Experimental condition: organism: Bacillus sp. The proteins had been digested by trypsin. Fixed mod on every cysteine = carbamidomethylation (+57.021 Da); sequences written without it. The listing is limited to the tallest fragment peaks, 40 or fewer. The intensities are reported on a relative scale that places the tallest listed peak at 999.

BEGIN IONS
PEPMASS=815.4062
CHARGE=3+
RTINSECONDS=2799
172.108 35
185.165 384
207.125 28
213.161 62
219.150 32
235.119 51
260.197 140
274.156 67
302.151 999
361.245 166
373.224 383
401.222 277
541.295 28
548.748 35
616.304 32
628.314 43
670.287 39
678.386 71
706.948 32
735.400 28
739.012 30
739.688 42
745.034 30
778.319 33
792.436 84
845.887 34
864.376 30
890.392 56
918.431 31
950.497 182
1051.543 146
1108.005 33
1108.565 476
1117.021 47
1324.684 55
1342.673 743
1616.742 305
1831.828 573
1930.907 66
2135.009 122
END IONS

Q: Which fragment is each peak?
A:
260.197 y2 +IK
361.245 y3 +T
678.386 y6 +PGY
735.400 y7 +G
792.436 y8 +G
950.497 y10 +GT
1051.543 y11 +T
1108.565 y12 +G
1342.673 y14 +PH
1616.742 y17 +GGC
1831.828 y19 +SQ
1930.907 y20 +V
2135.009 y22 +GF
213.161 b2 +VI
1324.684 y14-H2O
1108.005 y23-NH3²⁺
185.165 a2
207.125 internal-PH-CO
235.119 internal-PH
302.151 internal-PGF
401.222 internal-PGFV

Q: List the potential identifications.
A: VIPGFVSQGGCPHGTGTGGPGYTIK
Assignment confidence: 99%

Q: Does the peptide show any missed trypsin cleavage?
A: No.